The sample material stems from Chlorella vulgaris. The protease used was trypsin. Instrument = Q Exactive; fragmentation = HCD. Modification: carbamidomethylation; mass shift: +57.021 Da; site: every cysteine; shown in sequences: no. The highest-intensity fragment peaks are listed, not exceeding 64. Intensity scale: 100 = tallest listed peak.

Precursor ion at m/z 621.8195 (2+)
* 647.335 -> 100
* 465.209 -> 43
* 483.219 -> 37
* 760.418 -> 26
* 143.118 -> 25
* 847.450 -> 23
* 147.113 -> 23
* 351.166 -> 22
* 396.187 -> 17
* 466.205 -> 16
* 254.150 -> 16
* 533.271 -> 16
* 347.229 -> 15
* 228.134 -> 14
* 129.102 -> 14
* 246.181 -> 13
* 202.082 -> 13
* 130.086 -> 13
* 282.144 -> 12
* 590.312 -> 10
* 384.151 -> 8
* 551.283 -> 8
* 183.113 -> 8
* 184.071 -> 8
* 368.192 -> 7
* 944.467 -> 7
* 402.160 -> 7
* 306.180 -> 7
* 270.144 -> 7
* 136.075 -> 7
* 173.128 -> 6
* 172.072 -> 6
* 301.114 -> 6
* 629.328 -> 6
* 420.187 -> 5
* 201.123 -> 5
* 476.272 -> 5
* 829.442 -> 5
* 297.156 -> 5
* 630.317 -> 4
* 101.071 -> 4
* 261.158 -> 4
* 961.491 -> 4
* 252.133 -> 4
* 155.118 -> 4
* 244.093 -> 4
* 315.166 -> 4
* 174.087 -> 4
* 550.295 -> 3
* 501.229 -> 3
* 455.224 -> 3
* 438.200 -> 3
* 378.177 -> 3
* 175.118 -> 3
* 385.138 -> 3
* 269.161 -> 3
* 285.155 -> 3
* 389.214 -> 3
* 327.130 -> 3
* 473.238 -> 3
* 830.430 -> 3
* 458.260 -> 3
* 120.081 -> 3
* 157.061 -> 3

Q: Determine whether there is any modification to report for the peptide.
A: Modified: yes (cyclisation to pyroglutamate on the N-terminus).

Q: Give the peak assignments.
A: 147.113 (y1), 246.181 (y2), 347.229 (y3), 476.272 (y4), 590.312 (y5), 647.335 (y6), 760.418 (y7), 847.450 (y8), 961.491 (y9), 282.144 (b3), 396.187 (b4), 483.219 (b5), 129.102 (y1-H2O), 130.086 (y1-NH3), 458.260 (y4-H2O), 629.328 (y6-H2O), 315.166 (y6-H2O 2+), 829.442 (y8-H2O), 830.430 (y8-NH3), 944.467 (y9-NH3), 378.177 (b4-H2O), 465.209 (b5-H2O), 254.150 (a3), 368.192 (a4), 455.224 (a5), 172.072 (int(GN)), 173.128 (int(SI-CO)), 174.087 (int(NS-CO)), 183.113 (int(SI-H2O)), 184.071 (int(NS-H2O)), 201.123 (int(SI)), 202.082 (int(NS)), 228.134 (int(LN)), 244.093 (int(NE)), 285.155 (int(GLN)), 301.114 (int(GNE)), 402.160 (int(GNET)), 101.071 (immonium Q)

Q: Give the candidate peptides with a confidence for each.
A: (-17.03)-QGLNSIGNETVK, probability 0.99

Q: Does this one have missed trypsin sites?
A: Count: 0.

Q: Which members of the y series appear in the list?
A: y1, y2, y3, y4, y5, y6, y7, y8 and y9.